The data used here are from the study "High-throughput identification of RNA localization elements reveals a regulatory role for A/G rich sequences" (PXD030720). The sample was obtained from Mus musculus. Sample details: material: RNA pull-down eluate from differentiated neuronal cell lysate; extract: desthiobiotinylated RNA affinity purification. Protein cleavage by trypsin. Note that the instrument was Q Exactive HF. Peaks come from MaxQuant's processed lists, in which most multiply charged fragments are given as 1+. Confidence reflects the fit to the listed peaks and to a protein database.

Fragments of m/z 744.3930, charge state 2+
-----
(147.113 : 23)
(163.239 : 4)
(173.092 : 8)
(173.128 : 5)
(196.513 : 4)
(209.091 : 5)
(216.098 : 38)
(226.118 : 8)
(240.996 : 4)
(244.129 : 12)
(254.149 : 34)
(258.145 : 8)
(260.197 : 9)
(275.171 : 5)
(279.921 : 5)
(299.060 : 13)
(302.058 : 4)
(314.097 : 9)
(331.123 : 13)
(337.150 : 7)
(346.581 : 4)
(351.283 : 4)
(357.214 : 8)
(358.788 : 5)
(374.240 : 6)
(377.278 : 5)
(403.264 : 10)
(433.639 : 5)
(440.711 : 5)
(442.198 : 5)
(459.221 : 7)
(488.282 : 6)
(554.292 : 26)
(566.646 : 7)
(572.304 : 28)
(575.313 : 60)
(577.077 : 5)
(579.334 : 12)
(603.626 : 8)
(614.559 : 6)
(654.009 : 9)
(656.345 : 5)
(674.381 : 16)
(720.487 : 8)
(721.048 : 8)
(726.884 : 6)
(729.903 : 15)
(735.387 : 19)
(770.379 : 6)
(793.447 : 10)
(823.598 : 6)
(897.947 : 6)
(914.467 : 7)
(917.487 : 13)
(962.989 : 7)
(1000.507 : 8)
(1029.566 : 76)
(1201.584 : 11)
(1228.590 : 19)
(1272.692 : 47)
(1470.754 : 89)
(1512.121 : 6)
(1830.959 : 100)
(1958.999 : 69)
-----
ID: SQDKLNQVSNNIK
Estimated probability: 0.99
Calculated monoisotopic mass: 1486.7740 Da; Share of listed intensity explained: 44%; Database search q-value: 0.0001; Organism: Mus musculus; Stretches of unproven order: S1-Q2, N6-Q7
Fragment annotation:
| m/z | ion |
|---|---|
| 147.11 | y1 |
| 216.10 | b2 |
| 244.13 | int DK |
| 260.20 | y2 |
| 314.10 | b3-NH3 |
| 331.12 | b3 |
| 357.21 | y3-NH3 |
| 374.24 | y3 |
| 442.20 | b4-NH3 |
| 459.22 | b4 |
| 488.28 | y4 |
| 554.29 | b5-H2O |
| 572.30 | b5 |
| 575.31 | y5 |
| 579.33 | y10^2 |
| 674.38 | y6 |
| 735.39 | parent-H2O^2 |
| 1000.51 | b9 |
| 1029.57 | y9 |
| 1228.59 | b11 |
| 1272.69 | y11 |